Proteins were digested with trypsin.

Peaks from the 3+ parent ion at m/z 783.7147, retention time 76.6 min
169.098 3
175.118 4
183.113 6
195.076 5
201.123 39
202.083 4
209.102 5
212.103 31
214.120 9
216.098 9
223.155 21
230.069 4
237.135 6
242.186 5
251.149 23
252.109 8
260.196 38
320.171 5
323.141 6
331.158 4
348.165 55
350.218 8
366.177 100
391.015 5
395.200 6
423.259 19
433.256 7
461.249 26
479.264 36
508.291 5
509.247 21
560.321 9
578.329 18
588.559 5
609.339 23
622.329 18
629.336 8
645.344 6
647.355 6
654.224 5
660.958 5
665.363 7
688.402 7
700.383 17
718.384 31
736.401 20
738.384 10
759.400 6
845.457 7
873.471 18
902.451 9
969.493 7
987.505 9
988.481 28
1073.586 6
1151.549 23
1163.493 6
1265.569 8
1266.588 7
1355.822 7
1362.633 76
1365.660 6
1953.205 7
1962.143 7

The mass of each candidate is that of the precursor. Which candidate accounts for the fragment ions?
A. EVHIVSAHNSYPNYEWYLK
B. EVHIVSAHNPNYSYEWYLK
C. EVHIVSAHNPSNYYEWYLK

B (EVHIVSAHNPNYSYEWYLK).

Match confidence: 99%
Explained peaks: 366.18: b3; 1362.63: y10; 348.17: b3-H2O; 201.12: a2; 260.20: y2; 479.26: b4; 212.10: int NP; 718.38: b7-H2O; 988.48: y7; 461.25: b4-H2O; 1151.55: y8; 251.15: int HI; 609.34: y4; 223.16: int HI-CO; 736.40: b7; 423.26: y3; 873.47: b8; 578.33: b5; 738.38: y5; 987.51: b9; 560.32: b5-H2O; 350.22: int VHI; 1265.57: y9; 252.11: int HN; 665.36: b6; 969.49: b9-H2O; 647.36: b6-H2O; 237.14: int VH; 242.19: y2-H2O; 209.10: int AH